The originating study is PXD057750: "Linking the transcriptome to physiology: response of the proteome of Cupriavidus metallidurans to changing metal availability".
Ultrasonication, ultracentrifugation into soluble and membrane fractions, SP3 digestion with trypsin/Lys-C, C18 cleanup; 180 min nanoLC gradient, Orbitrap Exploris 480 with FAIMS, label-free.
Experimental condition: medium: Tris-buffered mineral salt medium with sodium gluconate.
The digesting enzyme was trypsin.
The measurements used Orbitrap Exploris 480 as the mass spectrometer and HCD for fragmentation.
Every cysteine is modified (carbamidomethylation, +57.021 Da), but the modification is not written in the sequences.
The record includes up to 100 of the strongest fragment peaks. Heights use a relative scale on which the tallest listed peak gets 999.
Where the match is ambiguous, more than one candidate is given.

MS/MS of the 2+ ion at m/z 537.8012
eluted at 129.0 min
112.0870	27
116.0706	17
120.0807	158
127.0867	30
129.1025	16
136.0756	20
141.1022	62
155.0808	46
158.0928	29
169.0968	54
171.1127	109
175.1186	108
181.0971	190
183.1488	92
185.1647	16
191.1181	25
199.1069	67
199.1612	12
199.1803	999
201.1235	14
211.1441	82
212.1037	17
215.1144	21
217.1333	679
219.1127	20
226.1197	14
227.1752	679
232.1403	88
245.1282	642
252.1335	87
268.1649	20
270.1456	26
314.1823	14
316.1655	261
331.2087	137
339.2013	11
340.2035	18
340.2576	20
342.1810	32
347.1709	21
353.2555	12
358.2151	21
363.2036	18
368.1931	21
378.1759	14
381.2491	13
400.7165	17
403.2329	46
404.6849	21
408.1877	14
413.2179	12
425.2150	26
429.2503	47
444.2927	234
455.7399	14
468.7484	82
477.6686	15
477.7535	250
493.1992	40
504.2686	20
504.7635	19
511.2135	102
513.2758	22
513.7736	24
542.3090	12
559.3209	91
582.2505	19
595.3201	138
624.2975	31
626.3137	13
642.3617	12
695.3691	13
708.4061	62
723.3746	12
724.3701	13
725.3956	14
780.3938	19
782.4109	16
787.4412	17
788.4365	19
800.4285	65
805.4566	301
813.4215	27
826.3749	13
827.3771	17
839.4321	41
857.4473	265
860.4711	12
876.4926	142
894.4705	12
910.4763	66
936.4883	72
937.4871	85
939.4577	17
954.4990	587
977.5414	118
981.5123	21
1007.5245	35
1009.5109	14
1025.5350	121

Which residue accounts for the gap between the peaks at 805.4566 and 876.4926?
Measured gap 71.0360 versus residue mass 71.0371: a match to alanine (A).

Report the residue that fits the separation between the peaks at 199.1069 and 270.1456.
The spacing comes out at 71.0387. That corresponds to alanine (A), residue mass 71.0371.

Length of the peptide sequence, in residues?
It contains 10 residues.

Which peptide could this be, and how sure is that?
  PTAPIGIYSR: confident

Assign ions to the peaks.
y1 (175.12) | y3 (425.22) | y5 (595.32) | y6 (708.41) | y7 (805.46) | y7++ (403.23) | y8 (876.49) | y9 (977.54) | b2 (199.11) | b3 (270.15) | y1-NH3 (158.09) | y2-NH3 (245.13) | y3-NH3 (408.19) | y7-H2O (787.44) | y7-NH3 (788.44) | b2-H2O (181.10) | b3-H2O (252.13) | a2 (171.11) | PIG internal (268.16) | APIG internal (339.20) | PIGI internal (381.25) | Imm-R-NH3 (112.09) | Imm-Y (136.08)

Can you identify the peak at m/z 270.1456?
The identity of the m/z 270.1456 peak is b3: the first 3 residues (PTA), charge 1+.

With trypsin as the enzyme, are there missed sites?
It has none.